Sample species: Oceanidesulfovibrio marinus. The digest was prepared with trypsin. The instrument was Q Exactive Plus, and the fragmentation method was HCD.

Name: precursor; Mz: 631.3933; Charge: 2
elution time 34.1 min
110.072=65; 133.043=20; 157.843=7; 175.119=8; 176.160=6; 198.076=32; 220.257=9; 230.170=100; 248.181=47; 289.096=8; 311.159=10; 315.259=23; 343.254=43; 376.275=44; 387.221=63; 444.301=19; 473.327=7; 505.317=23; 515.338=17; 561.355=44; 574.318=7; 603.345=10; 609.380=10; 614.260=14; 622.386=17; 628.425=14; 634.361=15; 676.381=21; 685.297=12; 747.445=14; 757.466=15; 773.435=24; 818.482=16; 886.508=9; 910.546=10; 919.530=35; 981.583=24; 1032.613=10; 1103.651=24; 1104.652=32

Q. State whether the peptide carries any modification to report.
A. Yes, the peptide is modified: a TMT 6/10/11-plex tag on the N-terminus and a TMT 6/10/11-plex tag on K7.

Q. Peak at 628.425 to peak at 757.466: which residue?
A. Gap 129.041: glutamate (E), residue mass 129.043.

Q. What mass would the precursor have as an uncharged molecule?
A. Applying (m/z − 1.00728) × 2 yields 1260.772 Da.

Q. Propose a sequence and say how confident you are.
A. [+229.1629]-LTALEEK[+229.1629]
ID confidence: almost certain

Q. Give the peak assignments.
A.
ion	m/z
cleaved tag	230.170
a1	315.259
b1	343.254
y1	376.275
b2	444.301
y2	505.317
b3	515.338
parent-H2O++	622.386
b4	628.425
y3	634.361
y4	747.445
b5	757.466
y5	818.482
b6	886.508
y6	919.530

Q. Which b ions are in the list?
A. b1, b2, b3, b4, b5 and b6.

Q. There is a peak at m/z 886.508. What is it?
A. Peak at m/z 886.508, assigned b6: the first 6 residues (LTALEE), charge 1+.